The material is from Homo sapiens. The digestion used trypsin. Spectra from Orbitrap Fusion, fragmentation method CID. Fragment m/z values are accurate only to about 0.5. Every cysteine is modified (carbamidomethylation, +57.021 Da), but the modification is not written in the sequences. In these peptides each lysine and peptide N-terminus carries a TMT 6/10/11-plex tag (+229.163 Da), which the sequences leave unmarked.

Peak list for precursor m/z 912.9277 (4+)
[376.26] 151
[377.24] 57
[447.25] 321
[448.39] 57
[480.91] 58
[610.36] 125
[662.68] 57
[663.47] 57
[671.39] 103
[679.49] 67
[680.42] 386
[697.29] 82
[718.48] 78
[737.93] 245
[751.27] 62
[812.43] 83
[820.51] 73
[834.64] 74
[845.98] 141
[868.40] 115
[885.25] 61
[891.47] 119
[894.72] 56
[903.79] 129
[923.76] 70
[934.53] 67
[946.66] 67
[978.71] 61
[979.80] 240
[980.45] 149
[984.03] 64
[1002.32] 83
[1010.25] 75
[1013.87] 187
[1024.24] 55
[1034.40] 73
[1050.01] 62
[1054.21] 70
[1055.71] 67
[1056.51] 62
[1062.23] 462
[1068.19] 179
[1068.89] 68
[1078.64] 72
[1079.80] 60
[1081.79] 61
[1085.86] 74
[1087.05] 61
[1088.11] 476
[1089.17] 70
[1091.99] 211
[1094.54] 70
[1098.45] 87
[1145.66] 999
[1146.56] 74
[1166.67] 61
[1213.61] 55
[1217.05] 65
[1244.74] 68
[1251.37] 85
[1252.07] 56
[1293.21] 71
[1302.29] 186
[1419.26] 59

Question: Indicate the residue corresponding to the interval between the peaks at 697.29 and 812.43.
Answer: Gap of 115.14 observed, consistent with residue mass 115.03 for aspartate (D).

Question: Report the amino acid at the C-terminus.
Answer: K, that is, lysine.

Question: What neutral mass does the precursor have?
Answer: The neutral mass is 3647.682 Da, from (m/z − 1.00728) × 4.

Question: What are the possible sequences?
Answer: AAFFVTLDETEEGYRSEDPDTSM[Oxidation]DSYAK, secure, 99%

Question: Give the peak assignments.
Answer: 376.26 [y1], 447.25 [y2], 610.36 [y3], 697.29 [y4], 812.43 [y5], 680.42 [y10^2], 737.93 [y11^2], 845.98 [y13^2], 1098.45 [y17^2], 1213.61 [y19^2], 1094.54 [b8], 980.45 [b15^2], 1088.11 [b17^2], 1145.66 [b18^2], 1251.37 [b20^2], 1302.29 [b21^2], 1419.26 [b23^2], 448.39 [y2 isotope]

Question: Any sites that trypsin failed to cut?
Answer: After R15; 1 in total.

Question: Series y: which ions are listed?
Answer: y1, y2, y3, y4, y5, y10, y11, y13, y17 and y19.

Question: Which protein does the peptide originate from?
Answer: Carnitine O-palmitoyltransferase 1, liver isoform (CPT1A, P50416), residues 414 to 441.